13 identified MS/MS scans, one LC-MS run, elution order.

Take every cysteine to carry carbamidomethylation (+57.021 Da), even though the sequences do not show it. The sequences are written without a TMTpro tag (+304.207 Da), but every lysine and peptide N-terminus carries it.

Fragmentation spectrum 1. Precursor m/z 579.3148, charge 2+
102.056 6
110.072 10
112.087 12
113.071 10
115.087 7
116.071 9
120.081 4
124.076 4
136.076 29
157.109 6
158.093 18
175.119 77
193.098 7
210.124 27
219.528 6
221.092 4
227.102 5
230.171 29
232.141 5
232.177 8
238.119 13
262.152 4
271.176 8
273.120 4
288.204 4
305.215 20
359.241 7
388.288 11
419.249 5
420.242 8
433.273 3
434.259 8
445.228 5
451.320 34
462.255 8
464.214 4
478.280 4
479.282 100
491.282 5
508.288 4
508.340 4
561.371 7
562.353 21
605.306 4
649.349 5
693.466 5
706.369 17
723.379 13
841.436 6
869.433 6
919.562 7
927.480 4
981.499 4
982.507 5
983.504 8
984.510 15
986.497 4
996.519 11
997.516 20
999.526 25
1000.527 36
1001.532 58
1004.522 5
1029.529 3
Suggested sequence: ETNGYLR with an M+1 precursor
How sure: highly likely, 90%
Fragment matches:
175.119 → y(1)
136.076 → immonium Y
305.215 → tag ion
158.093 → y(1)-NH3
706.369 → b(4)
723.379 → y(6)
112.087 → immonium R-NH3
434.259 → b(1)
271.176 → y(2)-NH3
869.433 → b(5)
157.109 → y(1)-H2O
102.056 → immonium E
841.436 → a(5)
649.349 → b(3)
288.204 → y(2)
508.288 → y(4)
605.306 → y(5)-NH3
273.120 → TNG internal

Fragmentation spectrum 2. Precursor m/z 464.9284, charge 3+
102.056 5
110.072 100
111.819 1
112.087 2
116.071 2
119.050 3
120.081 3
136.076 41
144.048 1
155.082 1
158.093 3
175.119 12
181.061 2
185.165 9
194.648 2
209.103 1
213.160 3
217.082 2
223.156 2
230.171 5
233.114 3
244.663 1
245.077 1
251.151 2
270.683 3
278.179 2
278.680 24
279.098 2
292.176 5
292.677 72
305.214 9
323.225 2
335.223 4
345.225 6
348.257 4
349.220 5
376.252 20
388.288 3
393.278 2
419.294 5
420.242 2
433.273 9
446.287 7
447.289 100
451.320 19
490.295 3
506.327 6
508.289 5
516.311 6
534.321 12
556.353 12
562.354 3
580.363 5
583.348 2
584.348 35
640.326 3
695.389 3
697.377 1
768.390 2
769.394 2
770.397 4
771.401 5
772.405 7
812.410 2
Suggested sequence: AGTYDEK with an M+1 precursor
How sure: almost certain, 99%
Fragment matches:
136.076 → immonium Y
376.252 → b(1)
451.320 → y(1)
534.321 → b(3)
305.214 → tag ion
433.273 → b(2)
516.311 → b(3)-H2O
506.327 → a(3)
580.363 → y(2)
102.056 → immonium E
348.257 → a(1)
562.354 → y(2)-H2O
695.389 → y(3)
812.410 → b(5)

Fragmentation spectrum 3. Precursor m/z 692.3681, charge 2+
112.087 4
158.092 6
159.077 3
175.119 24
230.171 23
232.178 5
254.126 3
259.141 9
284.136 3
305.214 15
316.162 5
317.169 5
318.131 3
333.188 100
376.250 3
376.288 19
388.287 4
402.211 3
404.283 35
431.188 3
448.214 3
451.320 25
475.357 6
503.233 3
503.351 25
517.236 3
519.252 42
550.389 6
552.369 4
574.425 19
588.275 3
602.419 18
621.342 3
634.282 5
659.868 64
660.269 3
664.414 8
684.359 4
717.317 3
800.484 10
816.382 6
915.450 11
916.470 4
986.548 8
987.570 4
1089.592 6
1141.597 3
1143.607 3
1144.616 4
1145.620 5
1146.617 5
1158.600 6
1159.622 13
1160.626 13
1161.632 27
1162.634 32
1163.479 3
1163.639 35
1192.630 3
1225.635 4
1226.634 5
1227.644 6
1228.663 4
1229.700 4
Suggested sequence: VVVM[+15.9949]DADGTR with an M+1 precursor
How sure: almost certain, 99%
Fragment matches:
333.188 → y(3)
659.868 → prec-CH4SO++
519.252 → y(5)
404.283 → b(1)
503.351 → b(2)
175.119 → y(1)
376.288 → a(1)
574.425 → a(3)
602.419 → b(3)
305.214 → tag ion
915.450 → y(9)-CH4SO
800.484 → b(5)-CH4SO
259.141 → y(2)-NH3
986.548 → b(7)-CH4SO
158.092 → y(1)-NH3
816.382 → y(8)-CH4SO
475.357 → a(2)
316.162 → y(3)-NH3
1146.617 → b(9)-CH4SO 13C2
634.282 → y(6)
1145.620 → b(9)-CH4SO 13C
112.087 → immonium R-NH3
1144.616 → b(9)-CH4SO
431.188 → y(4)-NH3
717.317 → y(7)-CH4SO
448.214 → y(4)
159.077 → GT internal

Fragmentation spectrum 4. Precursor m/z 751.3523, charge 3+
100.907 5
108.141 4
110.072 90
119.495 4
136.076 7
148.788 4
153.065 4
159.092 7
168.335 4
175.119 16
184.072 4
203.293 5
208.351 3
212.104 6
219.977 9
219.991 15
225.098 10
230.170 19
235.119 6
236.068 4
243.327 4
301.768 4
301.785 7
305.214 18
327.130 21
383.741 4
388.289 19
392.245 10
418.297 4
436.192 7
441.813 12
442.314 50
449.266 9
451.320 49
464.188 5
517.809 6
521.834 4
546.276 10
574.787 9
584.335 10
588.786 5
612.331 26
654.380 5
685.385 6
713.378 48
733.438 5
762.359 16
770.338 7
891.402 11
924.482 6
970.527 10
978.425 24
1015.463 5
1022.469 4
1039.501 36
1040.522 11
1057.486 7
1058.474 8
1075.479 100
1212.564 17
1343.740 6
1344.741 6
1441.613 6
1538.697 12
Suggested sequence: SGYTPNDHPSESEWNAR with an M+1 precursor
How sure: almost certain, 99%
Fragment matches:
1075.479 → y(9)
110.072 → immonium H
713.378 → b(4)
1039.501 → b(7)
612.331 → b(3)
978.425 → y(8)
327.130 → PND internal
305.214 → tag ion
175.119 → y(1)
762.359 → y(6)
891.402 → y(7)
392.245 → b(1)
584.335 → a(3)
546.276 → y(4)
449.266 → b(2)
1057.486 → y(9)-H2O
136.076 → immonium Y
159.092 → immonium W
212.104 → PN internal
685.385 → a(4)
924.482 → b(6)
235.119 → HP internal
1441.613 → y(12)
588.786 → b(8)++
464.188 → PNDH internal
1022.469 → b(7)-NH3

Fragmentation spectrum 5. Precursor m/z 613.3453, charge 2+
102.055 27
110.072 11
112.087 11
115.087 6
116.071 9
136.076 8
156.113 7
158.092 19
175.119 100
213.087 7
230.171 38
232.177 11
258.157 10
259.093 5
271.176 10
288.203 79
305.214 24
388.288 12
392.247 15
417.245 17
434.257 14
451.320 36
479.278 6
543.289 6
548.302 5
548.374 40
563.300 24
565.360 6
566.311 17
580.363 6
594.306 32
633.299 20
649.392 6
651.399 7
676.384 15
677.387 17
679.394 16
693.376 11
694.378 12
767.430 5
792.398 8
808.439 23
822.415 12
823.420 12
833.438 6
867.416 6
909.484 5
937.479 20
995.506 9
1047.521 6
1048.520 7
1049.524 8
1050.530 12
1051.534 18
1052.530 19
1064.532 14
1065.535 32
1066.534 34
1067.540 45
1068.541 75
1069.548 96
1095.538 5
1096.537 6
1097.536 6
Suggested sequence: SSSLEEIR with an M+1 precursor
How sure: almost certain, 99%
Fragment matches:
175.119 → y(1)
288.203 → y(2)
102.055 → immonium E
305.214 → tag ion
808.439 → b(5)
937.479 → b(6)
158.092 → y(1)-NH3
417.245 → y(3)
566.311 → b(3)
679.394 → b(4)
392.247 → b(1)
112.087 → immonium R-NH3
271.176 → y(2)-NH3
651.399 → a(4)
479.278 → b(2)
833.438 → y(7)
548.302 → b(3)-H2O
909.484 → a(6)

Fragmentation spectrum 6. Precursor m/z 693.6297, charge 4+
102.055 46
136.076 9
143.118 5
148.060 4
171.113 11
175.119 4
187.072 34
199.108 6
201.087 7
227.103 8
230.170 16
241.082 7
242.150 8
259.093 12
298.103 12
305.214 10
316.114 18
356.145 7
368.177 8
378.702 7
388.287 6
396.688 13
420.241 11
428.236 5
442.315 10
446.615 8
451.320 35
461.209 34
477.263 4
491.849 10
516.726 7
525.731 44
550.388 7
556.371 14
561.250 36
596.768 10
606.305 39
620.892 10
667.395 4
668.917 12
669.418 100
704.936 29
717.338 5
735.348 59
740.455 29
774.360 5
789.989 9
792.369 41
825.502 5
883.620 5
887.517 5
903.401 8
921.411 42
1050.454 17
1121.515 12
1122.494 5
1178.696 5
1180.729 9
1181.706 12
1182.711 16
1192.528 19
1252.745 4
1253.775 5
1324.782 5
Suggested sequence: DGEEGEEAAVAAPEEVKK with an M+1 precursor
How sure: almost certain, 99%
Fragment matches:
669.418 → y(6)++
735.348 → b(4)
102.055 → immonium E
921.411 → b(6)
792.369 → b(5)
606.305 → b(3)
451.320 → y(1)
187.072 → GE internal
740.455 → y(8)++
704.936 → y(7)++
1192.528 → b(9)
316.114 → GEE internal
1050.454 → b(7)
556.371 → y(4)++
259.093 → EE internal
298.103 → GEE-H2O internal
171.113 → AV internal
420.241 → b(1)
305.214 → tag ion
620.892 → y(5)++
442.315 → y(2)++
491.849 → y(3)++
789.989 → y(9)++
242.150 → AAV internal
227.103 → PE internal
446.615 → y(6)+++
903.401 → b(6)-H2O
241.082 → EE-H2O internal
356.145 → PEE internal
201.087 → EA internal
199.108 → PE-CO internal
774.360 → b(5)-H2O
717.338 → b(4)-H2O
825.502 → y(10)++
143.118 → AV-CO internal
887.517 → PEEVK internal
883.620 → y(2)
477.263 → b(2)

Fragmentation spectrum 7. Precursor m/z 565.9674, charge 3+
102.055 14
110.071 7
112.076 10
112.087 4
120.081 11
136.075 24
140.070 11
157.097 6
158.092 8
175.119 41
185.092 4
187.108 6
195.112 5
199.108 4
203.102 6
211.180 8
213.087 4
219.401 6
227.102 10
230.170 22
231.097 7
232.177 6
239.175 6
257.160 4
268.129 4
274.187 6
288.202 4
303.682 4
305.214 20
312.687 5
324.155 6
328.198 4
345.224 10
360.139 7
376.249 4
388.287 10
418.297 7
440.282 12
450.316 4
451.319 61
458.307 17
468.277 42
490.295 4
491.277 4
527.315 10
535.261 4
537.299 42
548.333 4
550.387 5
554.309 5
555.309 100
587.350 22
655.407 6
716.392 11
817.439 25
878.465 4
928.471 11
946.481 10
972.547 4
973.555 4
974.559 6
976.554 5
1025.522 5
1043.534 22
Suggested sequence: YSPPETEEIAVR with an M+1 precursor
How sure: almost certain, 99%
Fragment matches:
555.309 → b(2)
537.299 → b(2)-H2O
468.277 → b(1)
175.119 → y(1)
817.439 → y(7)
136.075 → immonium Y
587.350 → y(5)
1043.534 → y(9)
305.214 → tag ion
458.307 → y(4)
102.055 → immonium E
440.282 → a(1)
928.471 → y(8)-H2O
716.392 → y(6)
946.481 → y(8)
345.224 → y(3)
227.102 → PE internal
527.315 → a(2)
158.092 → y(1)-NH3
231.097 → ET internal
360.139 → ETE internal
157.097 → SP-CO internal
203.102 → ET-CO internal
274.187 → y(2)
324.155 → PPE internal
1025.522 → y(9)-H2O
195.112 → PP internal
257.160 → y(2)-NH3
112.087 → immonium R-NH3
199.108 → PE-CO internal
185.092 → SP internal
213.087 → ET-H2O internal
328.198 → y(3)-NH3

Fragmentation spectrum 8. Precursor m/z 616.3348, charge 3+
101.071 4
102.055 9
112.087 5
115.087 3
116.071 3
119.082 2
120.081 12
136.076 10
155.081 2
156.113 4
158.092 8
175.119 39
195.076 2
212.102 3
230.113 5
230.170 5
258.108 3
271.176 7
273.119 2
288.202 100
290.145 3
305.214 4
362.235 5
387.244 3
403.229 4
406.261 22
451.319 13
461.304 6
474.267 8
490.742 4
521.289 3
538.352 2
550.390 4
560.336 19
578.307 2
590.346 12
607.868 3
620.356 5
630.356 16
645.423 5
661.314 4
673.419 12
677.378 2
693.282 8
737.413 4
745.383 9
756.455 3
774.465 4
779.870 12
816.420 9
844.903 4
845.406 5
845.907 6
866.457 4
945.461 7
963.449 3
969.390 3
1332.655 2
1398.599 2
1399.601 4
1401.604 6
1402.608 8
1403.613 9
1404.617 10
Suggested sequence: TPGLTQEAN[+0.9840]GVAIDR
How sure: almost certain, 99%
Fragment matches:
175.119 → y(1)
406.261 → b(1)
560.336 → b(3)
630.356 → y(6)
673.419 → b(4)
816.420 → y(8)
102.055 → immonium E
745.383 → y(7)
474.267 → y(4)
158.092 → y(1)-NH3
945.461 → y(9)
645.423 → a(4)
112.087 → immonium R-NH3
101.071 → immonium Q
305.214 → tag ion
403.229 → y(3)
774.465 → b(5)
756.455 → b(5)-H2O
290.145 → y(2)
273.119 → y(2)-NH3

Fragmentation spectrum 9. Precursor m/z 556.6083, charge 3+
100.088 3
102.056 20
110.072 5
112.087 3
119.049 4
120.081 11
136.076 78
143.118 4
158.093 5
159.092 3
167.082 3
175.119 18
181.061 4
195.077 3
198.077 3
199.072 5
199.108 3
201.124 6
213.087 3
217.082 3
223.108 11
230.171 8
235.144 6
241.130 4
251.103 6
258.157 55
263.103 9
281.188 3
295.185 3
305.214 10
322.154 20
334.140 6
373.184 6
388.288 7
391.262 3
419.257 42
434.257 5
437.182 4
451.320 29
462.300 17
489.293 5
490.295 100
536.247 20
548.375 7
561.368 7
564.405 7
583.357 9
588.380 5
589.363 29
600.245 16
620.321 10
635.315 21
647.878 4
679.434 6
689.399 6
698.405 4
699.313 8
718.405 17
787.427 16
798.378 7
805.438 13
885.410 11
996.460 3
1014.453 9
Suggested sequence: NAVESYVYDM[+15.9949]R with an M+1 precursor
How sure: almost certain, 99%
Fragment matches:
490.295 → b(2)
136.076 → immonium Y
258.157 → y(2)-CH4SO
419.257 → b(1)
589.363 → b(3)
635.315 → y(5)-CH4SO
536.247 → y(4)-CH4SO
322.154 → y(2)
102.056 → immonium E
175.119 → y(1)
718.405 → b(4)
462.300 → a(2)
600.245 → y(4)
787.427 → b(5)-H2O
805.438 → b(5)
885.410 → y(7)-CH4SO
223.108 → SY-CO internal
305.214 → tag ion
1014.453 → y(8)-CH4SO
699.313 → y(5)
561.368 → a(3)
798.378 → y(6)-CH4SO
251.103 → SY internal
373.184 → y(3)-CH4SO
199.072 → ES-H2O internal
158.093 → y(1)-NH3
437.182 → y(3)
112.087 → immonium R-NH3
217.082 → ES internal
391.262 → a(1)

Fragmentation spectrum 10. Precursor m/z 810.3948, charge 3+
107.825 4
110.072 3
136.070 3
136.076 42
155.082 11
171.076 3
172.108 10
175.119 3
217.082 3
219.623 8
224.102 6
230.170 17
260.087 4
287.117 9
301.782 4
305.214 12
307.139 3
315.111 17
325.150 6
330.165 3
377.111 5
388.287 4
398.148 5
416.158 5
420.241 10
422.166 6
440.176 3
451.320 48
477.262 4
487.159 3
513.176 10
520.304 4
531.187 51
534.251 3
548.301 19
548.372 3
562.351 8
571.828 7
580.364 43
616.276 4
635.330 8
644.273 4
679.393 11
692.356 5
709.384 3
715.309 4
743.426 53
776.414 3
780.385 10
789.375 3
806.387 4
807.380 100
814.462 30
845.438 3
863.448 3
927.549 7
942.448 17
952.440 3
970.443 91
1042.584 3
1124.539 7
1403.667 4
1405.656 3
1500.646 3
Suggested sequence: DGASGDYPGCTDLAYEK with an M+2 precursor
How sure: almost certain, 99%
Fragment matches:
807.380 → b(6)
970.443 → b(7)
743.426 → y(3)
531.187 → PGCTD internal
451.320 → y(1)
580.364 → y(2)
136.076 → immonium Y
814.462 → y(4)
548.301 → b(3)
315.111 → PGC internal
942.448 → a(7)
305.214 → tag ion
155.082 → PG internal
420.241 → b(1)
635.330 → b(4)
562.351 → y(2)-H2O
927.549 → y(5)
692.356 → b(5)
416.158 → PGCT internal
377.111 → CTD internal
520.304 → a(3)
644.273 → PGCTDL internal
260.087 → SGD internal
477.262 → b(2)
952.440 → b(7)-H2O
330.165 → TDL internal
1042.584 → y(6)
217.082 → TD internal
789.375 → b(6)-H2O

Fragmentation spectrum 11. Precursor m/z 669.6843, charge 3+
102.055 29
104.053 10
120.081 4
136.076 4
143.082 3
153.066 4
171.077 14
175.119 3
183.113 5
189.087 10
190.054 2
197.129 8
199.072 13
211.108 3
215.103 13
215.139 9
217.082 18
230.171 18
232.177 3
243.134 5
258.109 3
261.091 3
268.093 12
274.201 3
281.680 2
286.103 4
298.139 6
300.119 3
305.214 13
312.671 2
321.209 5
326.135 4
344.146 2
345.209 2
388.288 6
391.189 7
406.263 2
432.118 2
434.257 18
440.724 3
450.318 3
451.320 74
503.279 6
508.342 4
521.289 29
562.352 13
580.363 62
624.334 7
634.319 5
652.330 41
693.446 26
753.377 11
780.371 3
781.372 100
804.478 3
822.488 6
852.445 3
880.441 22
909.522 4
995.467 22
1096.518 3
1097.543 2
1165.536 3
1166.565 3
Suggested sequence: ESMEVDTSELEK with an M+2 precursor
How sure: almost certain, 99%
Fragment matches:
781.372 → b(4)
451.320 → y(1)
580.363 → y(2)
652.330 → b(3)
521.289 → b(2)
102.055 → immonium E
693.446 → y(3)
995.467 → b(6)
880.441 → b(5)
434.257 → b(1)
217.082 → DT internal
171.077 → TS-H2O internal
215.103 → VD internal
305.214 → tag ion
199.072 → DT-H2O internal
562.352 → y(2)-H2O
753.377 → a(4)
189.087 → TS internal
104.053 → immonium M
215.139 → EL-CO internal
624.334 → a(3)
503.279 → b(2)-H2O
822.488 → y(4)
634.319 → b(3)-H2O
243.134 → EL internal
326.135 → EVD-H2O internal
909.522 → y(5)
852.445 → a(5)
1165.536 → b(8)-H2O
804.478 → y(4)-H2O
261.091 → ME internal
1096.518 → b(7)
281.680 → y(2)-H2O++
406.263 → a(1)
344.146 → EVD internal

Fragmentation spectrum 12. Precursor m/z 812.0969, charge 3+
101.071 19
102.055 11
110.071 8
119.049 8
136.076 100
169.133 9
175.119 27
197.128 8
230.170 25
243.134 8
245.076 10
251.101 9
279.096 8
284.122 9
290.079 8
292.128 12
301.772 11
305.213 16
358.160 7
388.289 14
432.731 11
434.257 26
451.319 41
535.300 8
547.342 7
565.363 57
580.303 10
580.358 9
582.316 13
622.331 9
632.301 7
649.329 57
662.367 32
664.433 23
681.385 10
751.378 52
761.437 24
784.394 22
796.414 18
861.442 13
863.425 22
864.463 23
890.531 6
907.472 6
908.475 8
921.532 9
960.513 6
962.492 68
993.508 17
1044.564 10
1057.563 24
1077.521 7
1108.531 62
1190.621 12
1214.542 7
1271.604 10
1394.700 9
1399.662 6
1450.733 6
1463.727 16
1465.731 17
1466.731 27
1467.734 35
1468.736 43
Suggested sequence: ETSELEDYQIEQVNK with an M+1 precursor
How sure: almost certain, 99%
Fragment matches:
136.076 → immonium Y
1108.531 → b(7)
565.363 → y(2)
751.378 → b(4)
451.319 → y(1)
434.257 → b(1)
864.463 → b(5)
664.433 → y(3)
101.071 → immonium Q
993.508 → b(6)
305.213 → tag ion
102.055 → immonium E
1271.604 → b(8)
622.331 → b(3)
921.532 → y(5)
535.300 → b(2)
358.160 → LED internal
1399.662 → b(9)

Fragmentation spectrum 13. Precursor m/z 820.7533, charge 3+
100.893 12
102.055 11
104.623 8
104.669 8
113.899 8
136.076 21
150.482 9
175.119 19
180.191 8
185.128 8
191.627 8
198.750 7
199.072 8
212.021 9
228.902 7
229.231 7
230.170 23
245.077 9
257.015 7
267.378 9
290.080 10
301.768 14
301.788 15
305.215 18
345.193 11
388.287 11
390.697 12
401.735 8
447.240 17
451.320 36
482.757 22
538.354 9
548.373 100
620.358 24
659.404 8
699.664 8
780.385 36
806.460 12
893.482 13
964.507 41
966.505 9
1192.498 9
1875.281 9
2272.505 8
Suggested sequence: DTVCIALADETCEEPK with an M+1 precursor
How sure: almost certain, 99%
Fragment matches:
548.373 → y(2)
964.507 → b(6)
451.320 → y(1)
780.385 → b(4)
620.358 → b(3)
305.215 → tag ion
893.482 → b(5)
806.460 → y(4)
102.055 → immonium E
290.080 → CE internal
245.077 → DE internal
966.505 → y(5)
185.128 → IA internal
659.404 → y(3)-H2O

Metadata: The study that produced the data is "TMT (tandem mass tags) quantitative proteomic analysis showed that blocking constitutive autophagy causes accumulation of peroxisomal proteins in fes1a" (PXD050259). Sample from Arabidopsis thaliana. The study asks how autophagy contributes to acquired thermotolerance in Arabidopsis lacking the HSP70 co-chaperone FES1a. atg7 and atg7 fes1a seedlings were heat-acclimated, exposed to lethal heat stress and allowed to recover for 24 h, with unstressed seedlings as controls, in three biological replicates. Proteomes were compared by TMT quantitative proteomics. Conditions of this sample: material: seedlings; medium: MS solid medium. Digestion: trypsin. Run on Q Exactive HF, fragmented with HCD.